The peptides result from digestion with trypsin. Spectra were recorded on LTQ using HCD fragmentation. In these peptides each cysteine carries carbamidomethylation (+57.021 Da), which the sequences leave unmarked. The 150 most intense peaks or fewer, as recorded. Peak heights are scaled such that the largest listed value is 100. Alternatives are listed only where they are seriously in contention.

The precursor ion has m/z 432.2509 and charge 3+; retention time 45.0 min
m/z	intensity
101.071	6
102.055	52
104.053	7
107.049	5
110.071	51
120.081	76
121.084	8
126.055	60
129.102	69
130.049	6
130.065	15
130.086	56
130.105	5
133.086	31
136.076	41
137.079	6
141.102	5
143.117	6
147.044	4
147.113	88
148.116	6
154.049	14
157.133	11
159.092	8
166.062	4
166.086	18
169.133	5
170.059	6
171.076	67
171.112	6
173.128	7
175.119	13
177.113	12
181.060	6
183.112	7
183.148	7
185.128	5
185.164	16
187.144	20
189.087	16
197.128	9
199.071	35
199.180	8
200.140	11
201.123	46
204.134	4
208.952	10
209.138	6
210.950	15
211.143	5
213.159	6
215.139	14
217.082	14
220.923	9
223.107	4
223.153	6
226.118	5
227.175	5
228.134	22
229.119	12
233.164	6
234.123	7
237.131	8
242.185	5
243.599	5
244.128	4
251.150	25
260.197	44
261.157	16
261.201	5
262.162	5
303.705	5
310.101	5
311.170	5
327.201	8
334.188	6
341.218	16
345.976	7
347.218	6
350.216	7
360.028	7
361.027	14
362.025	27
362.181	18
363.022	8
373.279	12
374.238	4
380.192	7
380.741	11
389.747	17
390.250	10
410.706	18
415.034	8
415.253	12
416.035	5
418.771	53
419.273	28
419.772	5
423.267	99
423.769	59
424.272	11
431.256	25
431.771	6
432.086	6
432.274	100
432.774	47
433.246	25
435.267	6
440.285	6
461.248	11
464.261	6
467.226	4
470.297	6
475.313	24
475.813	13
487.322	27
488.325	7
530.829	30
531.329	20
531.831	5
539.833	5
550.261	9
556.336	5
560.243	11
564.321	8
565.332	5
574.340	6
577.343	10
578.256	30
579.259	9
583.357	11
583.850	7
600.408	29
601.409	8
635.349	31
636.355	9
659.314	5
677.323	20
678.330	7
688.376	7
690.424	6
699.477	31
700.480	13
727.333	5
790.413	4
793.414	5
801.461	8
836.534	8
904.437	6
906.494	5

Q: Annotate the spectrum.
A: y1 = 147.113, y1-H2O = 129.102, y1-NH3 = 130.086, y7++ = 418.771, a1 = 102.055, H immonium = 110.071, y2 = 260.197, b2-H2O = 199.071, y6 = 699.477, y9-H2O++ = 530.829, b5-H2O = 578.256, y5 = 600.408, y7++ iso1 = 419.273, y4 = 487.322, y8++ = 475.313, b6-H2O = 677.323, y9-H2O++ iso1 = 531.329, y3++ = 187.144, int ELH-H2O = 362.181, int LNL = 341.218, a2 = 189.087, b2 = 217.082, y8++ iso1 = 475.813, y6 iso1 = 700.480, y3 = 373.279, b5-H2O iso1 = 579.259, int VLN = 327.201, y7 = 836.534, y5 iso1 = 601.409, y4 iso1 = 488.325, int ELH = 380.192, int LHV = 350.216, b6-H2O iso1 = 678.330, y4-NH3 = 470.297, int VLNL = 440.285, y10-H2O++ = 574.340, y1 iso1 = 148.116, int HVLN = 464.261, y9-H2O++ iso2 = 531.831, y9++ = 539.833, y2 iso1 = 261.201, y2-H2O = 242.185, y7++ iso2 = 419.772, int SELH = 467.226, b7-H2O = 790.413

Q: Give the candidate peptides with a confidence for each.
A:
- ESELHVLNLLK	99%

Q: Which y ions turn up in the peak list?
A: y1, y2, y3, y4, y5, y6, y7, y8 and y9.

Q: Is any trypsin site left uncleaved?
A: Zero.

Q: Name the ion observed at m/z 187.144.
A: The peak at m/z 187.144 is y3++: the last 3 residues (LLK), charge 2+.

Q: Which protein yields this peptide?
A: Dipeptidyl peptidase IV-like protein (MOP9.8, Q9FNF6), residues 157 to 167 (other genes whose proteins hold it: 2).